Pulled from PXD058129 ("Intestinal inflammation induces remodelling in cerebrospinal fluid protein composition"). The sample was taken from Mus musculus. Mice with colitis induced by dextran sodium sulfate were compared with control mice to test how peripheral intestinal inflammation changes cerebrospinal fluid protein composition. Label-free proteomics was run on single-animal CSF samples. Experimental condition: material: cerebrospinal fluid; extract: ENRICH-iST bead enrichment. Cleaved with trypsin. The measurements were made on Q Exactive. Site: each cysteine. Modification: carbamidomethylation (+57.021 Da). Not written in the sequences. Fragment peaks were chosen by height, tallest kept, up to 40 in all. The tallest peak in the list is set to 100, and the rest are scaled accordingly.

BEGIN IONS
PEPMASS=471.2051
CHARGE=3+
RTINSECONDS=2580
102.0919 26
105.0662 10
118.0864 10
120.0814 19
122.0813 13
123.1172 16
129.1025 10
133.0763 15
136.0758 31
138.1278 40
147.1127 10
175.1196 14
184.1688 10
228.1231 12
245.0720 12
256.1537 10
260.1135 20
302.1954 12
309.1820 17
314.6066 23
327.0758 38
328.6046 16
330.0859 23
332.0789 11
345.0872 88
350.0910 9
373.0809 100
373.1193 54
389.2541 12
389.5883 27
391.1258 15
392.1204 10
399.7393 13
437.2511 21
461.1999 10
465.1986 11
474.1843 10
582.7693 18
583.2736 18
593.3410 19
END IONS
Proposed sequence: SCAVAEYGVYVR and a calcium ion in place of two protons (+37.947 Da), position not fixed by the fragments (40%)
Fragment ions:
- imm. Y, 136.08
- y1, 175.12
- y3, 437.25
- prec-H2O 3+, 465.20
- y10 2+, 582.77
- y10 2+ isotope, 583.27
- y5, 593.34